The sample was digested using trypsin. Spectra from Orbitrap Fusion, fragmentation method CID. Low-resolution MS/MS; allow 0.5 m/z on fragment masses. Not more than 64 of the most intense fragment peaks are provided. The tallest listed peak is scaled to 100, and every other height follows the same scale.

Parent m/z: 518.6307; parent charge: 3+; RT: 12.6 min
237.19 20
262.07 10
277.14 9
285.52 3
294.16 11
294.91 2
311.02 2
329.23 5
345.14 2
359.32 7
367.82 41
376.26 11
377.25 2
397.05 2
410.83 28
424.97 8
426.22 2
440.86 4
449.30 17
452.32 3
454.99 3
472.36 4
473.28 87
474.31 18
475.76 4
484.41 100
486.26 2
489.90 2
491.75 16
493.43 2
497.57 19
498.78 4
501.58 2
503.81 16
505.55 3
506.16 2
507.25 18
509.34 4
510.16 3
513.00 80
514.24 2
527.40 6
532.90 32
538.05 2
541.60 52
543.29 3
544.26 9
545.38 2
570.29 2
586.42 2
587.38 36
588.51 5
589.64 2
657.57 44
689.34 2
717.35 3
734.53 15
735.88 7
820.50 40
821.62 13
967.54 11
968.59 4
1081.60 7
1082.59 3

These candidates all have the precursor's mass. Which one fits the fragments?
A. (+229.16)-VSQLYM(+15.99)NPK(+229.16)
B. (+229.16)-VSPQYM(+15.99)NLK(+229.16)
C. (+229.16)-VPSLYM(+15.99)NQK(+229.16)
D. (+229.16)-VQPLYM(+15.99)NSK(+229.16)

A fits best. Matched b and y ions by option: 16 for A, 4 for B, 4 for C and 2 for D.

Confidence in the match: 0.99
Ions assigned:
- 376.26: y1 +K(+229.16)
- 473.28: y2 +P
- 237.19: y2^2
- 587.38: y3 +N
- 294.16: y3^2
- 734.53: y4 +M(+15.99)
- 367.82: y4^2
- 449.30: y5^2 +Y
- 544.26: b3 +(+229.16)-VSQ
- 657.57: b4 +L
- 820.50: b5 +Y
- 410.83: b5^2
- 967.54: b6 +M(+15.99)
- 484.41: b6^2
- 1081.60: b7 +N
- 541.60: b7^2
- 717.35: y4-17
- 527.40: b3-17
- 513.00: p-18^3
- 377.25: y1 M+1
- 474.31: y2 M+1
- 545.38: b3 M+1
- 588.51: y3 M+1
- 821.62: b5 M+1
- 968.59: b6 M+1
- 1082.59: b7 M+1